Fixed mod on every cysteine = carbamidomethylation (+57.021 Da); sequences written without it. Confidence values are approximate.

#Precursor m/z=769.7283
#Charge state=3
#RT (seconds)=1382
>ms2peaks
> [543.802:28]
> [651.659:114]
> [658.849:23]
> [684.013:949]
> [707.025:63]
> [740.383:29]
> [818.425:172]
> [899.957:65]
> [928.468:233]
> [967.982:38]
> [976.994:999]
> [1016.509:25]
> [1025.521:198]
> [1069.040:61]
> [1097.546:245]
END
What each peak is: 543.80 [y10++], 658.85 [y12++], 740.38 [y13++], 818.43 [y15++], 899.96 [y16++], 928.47 [y17++], 976.99 [y18++], 1025.52 [y19++], 684.01 [y19+++], 1069.04 [y20++], 1097.55 [y21++], 967.98 [y18-H2O++], 1016.51 [y19-H2O++]
ID: IGSPPGYVGYTEGGQLTEAVRR, fairly high, 90%
Mods: none
Theoretical neutral mass: 2306.1655 Da
Measured neutral mass: 2306.163 Da
Specificity: one end was not made by the enzyme

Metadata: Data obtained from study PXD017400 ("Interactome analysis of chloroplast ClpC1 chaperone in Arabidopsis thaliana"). Origin (species): Arabidopsis thaliana. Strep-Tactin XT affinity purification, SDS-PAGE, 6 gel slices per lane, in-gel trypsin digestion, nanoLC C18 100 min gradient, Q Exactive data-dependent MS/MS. Sample details: material: rosette leaf, StrepTactin affinity eluate. Digest: trypsin. These spectra were measured on Q Exactive.